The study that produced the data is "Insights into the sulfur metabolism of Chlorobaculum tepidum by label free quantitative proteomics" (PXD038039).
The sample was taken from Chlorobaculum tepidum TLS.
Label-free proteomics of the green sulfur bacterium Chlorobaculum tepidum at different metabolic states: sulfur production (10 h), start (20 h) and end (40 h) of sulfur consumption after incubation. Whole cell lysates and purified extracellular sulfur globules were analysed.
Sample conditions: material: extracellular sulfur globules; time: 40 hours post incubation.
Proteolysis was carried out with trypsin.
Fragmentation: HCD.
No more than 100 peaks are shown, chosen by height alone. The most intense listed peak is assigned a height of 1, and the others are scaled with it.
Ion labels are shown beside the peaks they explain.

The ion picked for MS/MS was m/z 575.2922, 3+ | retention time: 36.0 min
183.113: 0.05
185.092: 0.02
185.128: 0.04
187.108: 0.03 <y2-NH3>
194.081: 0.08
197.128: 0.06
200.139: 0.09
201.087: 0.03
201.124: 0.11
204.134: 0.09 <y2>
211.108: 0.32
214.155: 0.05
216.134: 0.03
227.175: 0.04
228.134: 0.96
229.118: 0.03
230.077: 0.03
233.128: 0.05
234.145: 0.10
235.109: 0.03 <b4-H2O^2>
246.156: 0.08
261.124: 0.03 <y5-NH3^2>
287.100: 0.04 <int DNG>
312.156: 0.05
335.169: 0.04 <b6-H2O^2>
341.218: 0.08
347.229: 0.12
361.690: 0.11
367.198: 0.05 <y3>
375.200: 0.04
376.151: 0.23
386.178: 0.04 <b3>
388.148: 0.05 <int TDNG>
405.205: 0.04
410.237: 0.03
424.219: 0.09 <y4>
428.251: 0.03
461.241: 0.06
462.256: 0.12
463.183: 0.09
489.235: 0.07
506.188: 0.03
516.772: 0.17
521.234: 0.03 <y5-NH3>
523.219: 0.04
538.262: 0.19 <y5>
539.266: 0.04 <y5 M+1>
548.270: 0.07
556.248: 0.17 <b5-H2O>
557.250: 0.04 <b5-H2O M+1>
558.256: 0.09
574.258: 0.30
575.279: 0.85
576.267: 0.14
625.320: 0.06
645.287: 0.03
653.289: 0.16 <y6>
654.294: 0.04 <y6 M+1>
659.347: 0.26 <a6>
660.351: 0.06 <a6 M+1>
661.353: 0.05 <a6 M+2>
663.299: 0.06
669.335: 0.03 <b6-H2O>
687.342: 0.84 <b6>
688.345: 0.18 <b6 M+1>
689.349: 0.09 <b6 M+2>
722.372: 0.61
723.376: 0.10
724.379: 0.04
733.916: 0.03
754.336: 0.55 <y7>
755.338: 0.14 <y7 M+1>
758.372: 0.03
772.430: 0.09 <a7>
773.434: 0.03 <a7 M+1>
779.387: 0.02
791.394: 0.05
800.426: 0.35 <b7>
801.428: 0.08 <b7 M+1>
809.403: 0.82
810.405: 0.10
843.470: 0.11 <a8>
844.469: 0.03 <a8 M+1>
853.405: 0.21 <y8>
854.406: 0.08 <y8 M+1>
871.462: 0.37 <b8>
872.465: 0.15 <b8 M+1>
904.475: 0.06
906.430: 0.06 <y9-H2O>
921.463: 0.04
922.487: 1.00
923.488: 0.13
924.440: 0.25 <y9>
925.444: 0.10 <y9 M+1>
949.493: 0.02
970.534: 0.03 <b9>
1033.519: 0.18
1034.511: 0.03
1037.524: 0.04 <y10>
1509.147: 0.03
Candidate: RNDTSLLAVTDNGYGK (firm)
PTMs: none
Elemental formula: C72H118N22O27
Calculated mass: 1722.8537 Da
Precursor mass error: +0.6 ppm
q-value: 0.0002
Protein's organism: Chlorobaculum tepidum
Precursor neutral mass: 1722.855 Da
Likely co-fragmented peptide: VQISPYDLSK, 2+, precursor 575.31. Ions: 228.134 [b2], 234.145 [y2], 341.218 [b3], 347.229 [y3], 428.251 [b4], 462.256 [y4], 625.320 [y5], 722.372 [y6], 809.403 [y7], 922.487 [y8]